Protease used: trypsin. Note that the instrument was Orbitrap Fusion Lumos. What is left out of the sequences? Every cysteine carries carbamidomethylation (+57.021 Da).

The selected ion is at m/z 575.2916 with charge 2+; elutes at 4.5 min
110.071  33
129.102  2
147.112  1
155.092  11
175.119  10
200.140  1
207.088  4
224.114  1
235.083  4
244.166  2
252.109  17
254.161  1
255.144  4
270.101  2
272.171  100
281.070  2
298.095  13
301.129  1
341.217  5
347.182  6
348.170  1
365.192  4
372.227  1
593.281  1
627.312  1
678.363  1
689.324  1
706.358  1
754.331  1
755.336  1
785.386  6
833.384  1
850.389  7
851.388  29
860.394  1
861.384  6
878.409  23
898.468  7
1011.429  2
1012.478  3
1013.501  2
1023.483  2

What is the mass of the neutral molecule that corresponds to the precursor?
Result 1148.569 Da; calc: (m/z − 1.00728) × 2.

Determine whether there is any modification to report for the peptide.
Modifications to report: none.

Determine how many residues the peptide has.
Residues: 11.

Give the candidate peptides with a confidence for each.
{"HNLGGNLGDPR": 0.99}

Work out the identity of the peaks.
immonium H: 110.07
y1: 175.12
a2: 224.11
b2-NH3: 235.08
b2: 252.11
y2-H2O: 254.16
y2-NH3: 255.14
y2: 272.17
b3-H2O: 347.18
b3-NH3: 348.17
b3: 365.19
b6: 593.28
a7: 678.36
b7: 706.36
y8: 785.39
b9-H2O: 860.39
b9-NH3: 861.38
b9: 878.41
y9: 898.47

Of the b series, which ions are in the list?
b2, b3, b6, b7 and b9.

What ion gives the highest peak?
m/z 272.171 is y2: the last 2 residues (PR), charge 1+.